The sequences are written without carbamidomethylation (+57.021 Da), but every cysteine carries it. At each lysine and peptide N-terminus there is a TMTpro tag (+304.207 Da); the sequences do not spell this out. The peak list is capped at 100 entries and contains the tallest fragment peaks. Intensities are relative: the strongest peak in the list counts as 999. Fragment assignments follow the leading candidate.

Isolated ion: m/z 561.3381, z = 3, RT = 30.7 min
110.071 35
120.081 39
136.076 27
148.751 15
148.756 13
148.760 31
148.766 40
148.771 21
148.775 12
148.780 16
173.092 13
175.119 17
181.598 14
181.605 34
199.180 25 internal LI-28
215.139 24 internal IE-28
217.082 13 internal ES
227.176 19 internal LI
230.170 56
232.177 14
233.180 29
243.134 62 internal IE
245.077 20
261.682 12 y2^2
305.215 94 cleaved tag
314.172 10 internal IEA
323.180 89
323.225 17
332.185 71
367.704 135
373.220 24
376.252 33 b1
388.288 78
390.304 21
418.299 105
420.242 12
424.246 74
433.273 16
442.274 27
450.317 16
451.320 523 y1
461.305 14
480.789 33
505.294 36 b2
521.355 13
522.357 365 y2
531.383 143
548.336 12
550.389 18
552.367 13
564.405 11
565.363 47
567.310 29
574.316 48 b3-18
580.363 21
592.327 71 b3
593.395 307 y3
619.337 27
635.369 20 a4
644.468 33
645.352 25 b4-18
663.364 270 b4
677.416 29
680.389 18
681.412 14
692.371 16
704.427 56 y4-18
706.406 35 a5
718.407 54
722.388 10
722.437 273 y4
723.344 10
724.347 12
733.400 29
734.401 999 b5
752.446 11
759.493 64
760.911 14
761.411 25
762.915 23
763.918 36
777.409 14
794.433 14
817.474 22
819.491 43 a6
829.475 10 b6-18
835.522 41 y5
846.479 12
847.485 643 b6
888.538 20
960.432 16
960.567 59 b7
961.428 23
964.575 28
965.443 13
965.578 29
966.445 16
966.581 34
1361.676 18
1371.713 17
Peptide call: AESAALIEAAK
Certainty: 99%
Alternatives: none in contention
Modified residues: only the fixed ones | Elemental formula: C62[13C]14H130N14[15N]4O23 | Monoisotopic mass: 1680.9907 Da | Matched intensity: 65% | Bonds covered: 10 of 10 | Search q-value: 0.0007 | Protein match: CCR4-NOT transcription complex subunit 10 (Cnot10, Q8BH15) | Protein positions: 205-215 | Protein's organism: Mus musculus | Residues the ladder does not order: none

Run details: In terms of species, the sample is from Mus musculus. Conditions of this sample: multiplex: pooled TMTpro-16plex channels of mixed experimental conditions. Digest: trypsin. The peptide ions were fragmented by HCD; the mass spectrometer was Orbitrap Eclipse.